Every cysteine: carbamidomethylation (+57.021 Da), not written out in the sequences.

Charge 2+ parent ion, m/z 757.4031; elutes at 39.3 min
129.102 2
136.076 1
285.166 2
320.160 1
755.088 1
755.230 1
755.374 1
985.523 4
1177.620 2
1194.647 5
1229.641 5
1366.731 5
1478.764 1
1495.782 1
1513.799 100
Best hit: GARPFPGGGVAARPGF (low, 60%)
Measured neutral mass: 1512.792 Da
Annotated peaks: 1513.799 = parent | 1229.641 = y13 | 1194.647 = b13 | 985.523 = y11 | 285.166 = b3 | 1177.620 = b13-NH3 | 320.160 = y3

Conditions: The sample was prepared from Mus musculus. The peptides were analyzed without enzymatic digestion. The data come from Q Exactive.